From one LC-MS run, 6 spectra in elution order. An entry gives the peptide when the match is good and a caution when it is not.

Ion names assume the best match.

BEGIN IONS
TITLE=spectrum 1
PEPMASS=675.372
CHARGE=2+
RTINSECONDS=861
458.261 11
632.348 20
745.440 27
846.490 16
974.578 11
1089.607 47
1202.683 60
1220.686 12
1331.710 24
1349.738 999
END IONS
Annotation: b5 = 632.348, b6 +L = 745.440, b7 +T = 846.490, b8 +K = 974.578, b9 +D = 1089.607, b10 +L = 1202.683, prec = 1349.738
Peptide call: NRYVVLTKDLE
Probability: 0.90
Source protein: Probable 26S proteasome regulatory subunit 6B (rpt-3, P46502)
Order not shown by the fragments: N1-V5

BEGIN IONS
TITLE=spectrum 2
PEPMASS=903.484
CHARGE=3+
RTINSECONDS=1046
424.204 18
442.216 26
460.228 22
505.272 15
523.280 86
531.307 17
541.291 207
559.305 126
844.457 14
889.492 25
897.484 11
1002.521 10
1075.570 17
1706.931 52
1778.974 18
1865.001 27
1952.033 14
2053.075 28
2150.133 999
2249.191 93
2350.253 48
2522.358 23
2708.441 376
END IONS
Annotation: y17 = 1706.931, y18 2+ +A = 889.492, y19 +S = 1865.001, y20 +S = 1952.033, y21 +T = 2053.075, y22 +P = 2150.133, y22 2+ = 1075.570, y23 +V = 2249.191, y24 +T = 2350.253, y26 +TA = 2522.358, b6 = 559.305, b11 = 1002.521, b6-H2O = 541.291, prec-H2O 3+ = 897.484, prec = 2708.441
Peptide call: SVTATVPTSSAPAPISFAAVAAAAHRKE
Probability: 0.90
Order not shown by the fragments: S1-V2, T3-A4, P12-E28

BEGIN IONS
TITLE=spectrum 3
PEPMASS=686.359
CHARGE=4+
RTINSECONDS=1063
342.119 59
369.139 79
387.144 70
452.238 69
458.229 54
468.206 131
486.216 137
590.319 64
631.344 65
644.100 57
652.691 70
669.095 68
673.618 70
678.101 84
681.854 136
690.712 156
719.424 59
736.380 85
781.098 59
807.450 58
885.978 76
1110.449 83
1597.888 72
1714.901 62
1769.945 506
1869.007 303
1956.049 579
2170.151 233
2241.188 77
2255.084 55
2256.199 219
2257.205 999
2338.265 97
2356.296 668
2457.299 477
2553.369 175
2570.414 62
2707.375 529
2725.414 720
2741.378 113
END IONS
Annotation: y14 = 1597.888, y16 +GD = 1769.945, y17 +V = 1869.007, y18 +S = 1956.049, y18 3+ = 652.691, y20 +TL = 2170.151, y21 +S = 2257.205, y22 +V = 2356.296, y23 +T = 2457.299, y22-H2O = 2338.265, y24-H2O = 2553.369, prec-H2O 4+ = 681.854
Peptide call: GNNTVSTLSVGDYFAAKMAALKAKRE
Probability: 0.90
Source protein: G-patch domain-containing protein (CELE_T23G7.3, Q22705)
Order not shown by the fragments: G1-N3, T7-L8, G11-D12, Y13-E26

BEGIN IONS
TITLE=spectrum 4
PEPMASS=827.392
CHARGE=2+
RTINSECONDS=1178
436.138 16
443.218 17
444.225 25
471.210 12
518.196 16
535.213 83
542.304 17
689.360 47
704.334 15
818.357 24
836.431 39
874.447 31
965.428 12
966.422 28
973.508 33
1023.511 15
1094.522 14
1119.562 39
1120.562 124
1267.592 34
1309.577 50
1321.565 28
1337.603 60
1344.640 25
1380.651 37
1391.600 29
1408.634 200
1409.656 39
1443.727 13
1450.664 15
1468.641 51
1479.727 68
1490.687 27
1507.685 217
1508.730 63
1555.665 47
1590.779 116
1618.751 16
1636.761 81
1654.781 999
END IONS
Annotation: y6 = 689.360, y7 +F = 836.431, y9 +PW = 1119.562, y11 +NM[Oxidation] = 1380.651, b5 = 535.213, b7 +PW = 818.357, b8 +F = 965.428, b12 2+ = 704.334, y12-NH3 = 1450.664, b5-NH3 = 518.196
Peptide call: VSSNM[Oxidation]PWFKGWAVE
Probability: 0.90
Source protein: Elongation factor 1-alpha (eef-1A.1, P53013)
Order not shown by the fragments: V1-S3, N4-M5, P6-W7, K9-A12, V13-E14

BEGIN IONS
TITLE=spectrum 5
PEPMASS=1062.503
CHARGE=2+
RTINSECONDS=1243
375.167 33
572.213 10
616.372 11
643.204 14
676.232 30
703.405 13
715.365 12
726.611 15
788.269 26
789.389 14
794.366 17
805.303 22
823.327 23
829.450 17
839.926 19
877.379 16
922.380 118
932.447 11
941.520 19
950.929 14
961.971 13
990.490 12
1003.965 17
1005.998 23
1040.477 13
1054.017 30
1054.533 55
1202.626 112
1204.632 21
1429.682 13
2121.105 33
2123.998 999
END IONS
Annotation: y5 = 616.372, y6 +S = 703.405, y11 = 1202.626, b6 = 676.232, b8 +FV = 922.380, b7-H2O = 805.303, prec = 2123.998
Peptide call: DSQTDEFVPDSLSSKILNE
Probability: 0.60

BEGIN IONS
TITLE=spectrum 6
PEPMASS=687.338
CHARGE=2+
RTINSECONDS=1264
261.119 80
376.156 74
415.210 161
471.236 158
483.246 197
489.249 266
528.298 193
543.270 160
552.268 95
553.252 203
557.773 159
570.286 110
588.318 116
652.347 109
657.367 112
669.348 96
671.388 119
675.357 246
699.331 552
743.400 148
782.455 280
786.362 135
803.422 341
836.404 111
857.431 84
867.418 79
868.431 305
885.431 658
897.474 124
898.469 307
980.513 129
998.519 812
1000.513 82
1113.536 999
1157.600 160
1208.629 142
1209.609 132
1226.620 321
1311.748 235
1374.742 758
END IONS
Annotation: y4 = 489.249, y5 +V = 588.318, y6 +S = 675.357, y7 +Q = 803.422, y11 = 1157.600, b7 = 699.331, b8 +S = 786.362, b9 +V = 885.431, b10 +I = 998.519, b11 +D = 1113.536, b12 +L = 1226.620, y4-H2O = 471.236, b6-H2O = 553.252, b9-H2O = 867.418, b10-H2O = 980.513, b12-H2O = 1208.629, b12-NH3 = 1209.609, a9 = 857.431, PGSLQS internal = 570.286
Peptide call: SEPGSLQSVIDLE
Probability: 0.99
Source protein: C2H2-type domain-containing protein (oef-1, G4SGI5)
Order not shown by the fragments: S1-E2, P3-L6

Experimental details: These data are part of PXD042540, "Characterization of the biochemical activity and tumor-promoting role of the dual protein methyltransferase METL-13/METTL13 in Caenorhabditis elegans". Species sampled: Caenorhabditis elegans. The study tests whether the C. elegans METTL13 ortholog METL-13 methylates elongation factor EEF-1A at the N-terminal G2 and at K55, as the human enzyme does. EEF-1A was enriched from wild-type and metl-13(tm6870) mutant worm extracts, and its methylation was measured by LC-MS/MS. Digestion was done with Glu-C.